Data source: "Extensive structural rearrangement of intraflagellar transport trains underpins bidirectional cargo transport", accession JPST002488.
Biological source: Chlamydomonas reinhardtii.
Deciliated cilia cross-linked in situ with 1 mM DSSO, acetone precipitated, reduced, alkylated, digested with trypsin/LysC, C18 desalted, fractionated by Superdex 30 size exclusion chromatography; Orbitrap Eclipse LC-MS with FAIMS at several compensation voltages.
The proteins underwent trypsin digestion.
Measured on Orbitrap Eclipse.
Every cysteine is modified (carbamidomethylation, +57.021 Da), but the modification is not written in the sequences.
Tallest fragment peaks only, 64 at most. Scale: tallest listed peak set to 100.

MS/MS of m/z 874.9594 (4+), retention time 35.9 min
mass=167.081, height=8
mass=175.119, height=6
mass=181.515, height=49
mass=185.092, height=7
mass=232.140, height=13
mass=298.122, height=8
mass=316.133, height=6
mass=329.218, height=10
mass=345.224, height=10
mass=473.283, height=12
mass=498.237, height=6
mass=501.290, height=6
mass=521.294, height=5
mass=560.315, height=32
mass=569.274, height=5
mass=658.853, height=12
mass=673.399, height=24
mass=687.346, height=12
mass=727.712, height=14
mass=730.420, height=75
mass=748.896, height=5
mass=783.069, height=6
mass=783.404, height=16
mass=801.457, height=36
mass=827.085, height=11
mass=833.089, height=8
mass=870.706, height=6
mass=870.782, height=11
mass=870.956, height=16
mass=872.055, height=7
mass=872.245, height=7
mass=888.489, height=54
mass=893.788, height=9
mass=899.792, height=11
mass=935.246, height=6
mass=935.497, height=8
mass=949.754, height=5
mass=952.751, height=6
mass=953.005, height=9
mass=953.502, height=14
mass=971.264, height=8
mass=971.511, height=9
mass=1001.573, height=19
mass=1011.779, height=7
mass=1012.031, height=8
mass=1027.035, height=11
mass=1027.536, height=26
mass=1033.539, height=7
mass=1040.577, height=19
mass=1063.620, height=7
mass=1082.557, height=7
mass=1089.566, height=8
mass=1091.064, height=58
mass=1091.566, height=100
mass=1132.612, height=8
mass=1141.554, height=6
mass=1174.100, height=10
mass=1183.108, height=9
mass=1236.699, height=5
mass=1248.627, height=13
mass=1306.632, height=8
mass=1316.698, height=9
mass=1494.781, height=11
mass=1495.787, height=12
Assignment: KSLPPPPPPEPVEEPKDAFQPSMLSAGLSQLGR
Match probability: 99%
Modifications: none; Mass error: +0.4 ppm; Intensity explained: 73%; Bond coverage: 18 of 32; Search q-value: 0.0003; From protein: EF-hand domain-containing protein (CHLRE_14g618750v5, A0A2K3CXT1); Protein positions: 29-61; Species: Chlamydomonas reinhardtii; Residues whose order the peaks leave open: K1-L3, P4-E10, P11-V12, P15-A18, P21-S22
Peak identities:
167.081  internal PS-H2O
175.119  y1
185.092  internal PS
232.140  y2
298.122  internal PSM-H2O
316.133  internal PSM
329.218  b3
345.224  y3
473.283  y4
501.290  y10++
560.315  y5
658.853  y13++
673.399  y6
687.346  internal PKDAFQ
727.712  b20+++
730.420  y7
801.457  y8
870.706  p-NH3++++
870.956  p-NH3++++ 13C
888.489  y9
953.502  b18++
1001.573  y10
1027.035  b19++
1027.536  b19++ 13C
1040.577  b10
1082.557  b20-NH3++
1091.064  b20++
1091.566  b20++ 13C
1132.612  y11
1174.100  b22-H2O++
1183.108  b22++
1236.699  b12
1248.627  b23++
1316.698  y13
1494.781  b14
1495.787  b14 13C